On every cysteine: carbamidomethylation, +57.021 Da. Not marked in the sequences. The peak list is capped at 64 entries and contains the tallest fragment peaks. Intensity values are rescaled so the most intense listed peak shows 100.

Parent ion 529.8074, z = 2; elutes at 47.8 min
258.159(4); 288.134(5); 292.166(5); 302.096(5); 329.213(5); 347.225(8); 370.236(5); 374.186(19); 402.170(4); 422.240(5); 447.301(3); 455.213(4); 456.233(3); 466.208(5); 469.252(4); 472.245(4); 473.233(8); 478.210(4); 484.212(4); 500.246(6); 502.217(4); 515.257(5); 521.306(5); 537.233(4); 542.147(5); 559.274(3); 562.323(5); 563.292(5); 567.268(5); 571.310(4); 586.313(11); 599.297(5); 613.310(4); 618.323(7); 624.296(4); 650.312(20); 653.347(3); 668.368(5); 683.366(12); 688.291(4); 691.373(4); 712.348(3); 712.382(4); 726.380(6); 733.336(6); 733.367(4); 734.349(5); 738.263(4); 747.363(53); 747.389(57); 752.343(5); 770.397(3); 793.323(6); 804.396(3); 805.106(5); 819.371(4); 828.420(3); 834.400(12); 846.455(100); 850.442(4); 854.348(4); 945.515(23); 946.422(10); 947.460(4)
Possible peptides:
  IVVGEDVLSK [0.99]
Formula: C47H83N11O16 | Calculated monoisotopic mass: 1057.6019 Da | Error: -1.6 ppm | Bond coverage: 5 of 9 | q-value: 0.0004 | Species: Flavobacterium johnsoniae | Residues whose order the peaks leave open: G4-D6, L8-K10
Peak assignments: 846.455 y8, 747.389 y7, 945.515 y9, 347.225 y3, 302.096 internal GED, 329.213 y3-H2O, 613.310 b6, 712.382 b7

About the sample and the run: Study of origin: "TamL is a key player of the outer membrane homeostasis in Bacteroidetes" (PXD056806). Source organism: Flavobacterium johnsoniae. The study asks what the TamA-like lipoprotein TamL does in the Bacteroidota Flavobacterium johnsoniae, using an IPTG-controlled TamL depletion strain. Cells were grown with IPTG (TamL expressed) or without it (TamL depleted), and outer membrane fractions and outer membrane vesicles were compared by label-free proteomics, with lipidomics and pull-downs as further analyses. Sample details: medium: CYE medium. Digestion protease: trypsin. MS instrument: timsTOF Pro.